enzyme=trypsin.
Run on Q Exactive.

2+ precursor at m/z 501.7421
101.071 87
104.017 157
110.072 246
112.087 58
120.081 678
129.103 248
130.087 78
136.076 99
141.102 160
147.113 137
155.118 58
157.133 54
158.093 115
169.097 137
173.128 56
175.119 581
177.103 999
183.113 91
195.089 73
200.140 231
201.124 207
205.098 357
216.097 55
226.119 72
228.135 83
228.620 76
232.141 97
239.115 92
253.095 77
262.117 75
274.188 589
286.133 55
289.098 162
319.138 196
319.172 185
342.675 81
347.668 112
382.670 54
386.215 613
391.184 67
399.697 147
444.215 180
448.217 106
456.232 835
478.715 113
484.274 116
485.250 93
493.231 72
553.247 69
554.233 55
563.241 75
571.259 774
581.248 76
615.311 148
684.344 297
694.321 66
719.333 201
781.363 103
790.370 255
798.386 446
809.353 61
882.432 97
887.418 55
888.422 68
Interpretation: GFNIDHSGR
Match confidence: 0.99
Alternative assignments: nothing close
Molecular formula: C42H63N15O14 | Monoisotopic mass: 1001.4679 Da | Mass error: +1.7 ppm | Bonds covered: 7 of 8
Ions assigned:
| m/z | ion |
|---|---|
| 175.119 | y1 |
| 232.141 | y2 |
| 319.172 | y3 |
| 456.232 | y4 |
| 228.620 | y4++ |
| 571.259 | y5 |
| 286.133 | y5++ |
| 684.344 | y6 |
| 342.675 | y6++ |
| 798.386 | y7 |
| 399.697 | y7++ |
| 205.098 | b2 |
| 319.138 | b3 |
| 158.093 | y1-NH3 |
| 553.247 | y5-H2O |
| 554.233 | y5-NH3 |
| 781.363 | y7-NH3 |
| 391.184 | y7-NH3++ |
| 177.103 | a2 |
| 493.231 | precursor-NH3++ |
| 200.140 | NI-CO internal |
| 228.135 | NI internal |
| 253.095 | DH internal |
| 262.117 | FN internal |
| 110.072 | imm H |
| 112.087 | imm R-NH3 |
| 120.081 | imm F |
Likely interfering peptide: IPAGVDTGDR (2+, m/z 500.76): y4 448.217, y5 563.241, y7 719.333, y8 790.370, y9 887.418